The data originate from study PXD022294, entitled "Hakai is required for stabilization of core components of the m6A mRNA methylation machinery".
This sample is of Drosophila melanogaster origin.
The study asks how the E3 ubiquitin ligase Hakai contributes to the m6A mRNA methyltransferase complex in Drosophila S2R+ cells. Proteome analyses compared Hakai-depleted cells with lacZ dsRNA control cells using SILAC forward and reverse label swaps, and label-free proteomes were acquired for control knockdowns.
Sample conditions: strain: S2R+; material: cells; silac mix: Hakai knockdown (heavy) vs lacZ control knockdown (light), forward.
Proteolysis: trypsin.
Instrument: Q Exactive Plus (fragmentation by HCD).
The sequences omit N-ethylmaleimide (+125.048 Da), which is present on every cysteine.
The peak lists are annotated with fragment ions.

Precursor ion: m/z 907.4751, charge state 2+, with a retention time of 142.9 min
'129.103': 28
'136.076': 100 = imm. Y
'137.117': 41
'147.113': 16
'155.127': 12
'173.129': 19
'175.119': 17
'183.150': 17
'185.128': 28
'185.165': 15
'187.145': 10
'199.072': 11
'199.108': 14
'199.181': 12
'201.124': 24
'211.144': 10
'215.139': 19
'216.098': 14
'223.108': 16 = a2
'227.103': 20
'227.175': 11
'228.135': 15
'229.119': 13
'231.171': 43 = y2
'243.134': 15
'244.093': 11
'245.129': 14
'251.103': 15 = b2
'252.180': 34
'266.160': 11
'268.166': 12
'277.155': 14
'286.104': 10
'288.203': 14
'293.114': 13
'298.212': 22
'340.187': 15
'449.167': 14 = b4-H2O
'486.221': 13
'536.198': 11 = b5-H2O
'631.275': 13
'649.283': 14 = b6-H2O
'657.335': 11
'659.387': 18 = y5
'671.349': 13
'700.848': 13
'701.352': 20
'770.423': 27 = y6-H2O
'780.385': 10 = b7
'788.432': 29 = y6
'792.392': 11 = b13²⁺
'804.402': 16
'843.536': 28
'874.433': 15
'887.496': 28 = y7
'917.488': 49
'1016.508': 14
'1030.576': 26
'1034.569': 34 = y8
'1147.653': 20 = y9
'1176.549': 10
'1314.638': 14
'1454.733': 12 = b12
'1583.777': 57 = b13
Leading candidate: YSSESILFVEK(+8)YEIV 99%
PTMs: a heavy SILAC label on K11
Chemical formula: C79[13C]6H128N14[15N]2O27
Theoretical neutral mass: 1812.9277 Da
Precursor error: +4.4 ppm
Bond coverage: 8 of 14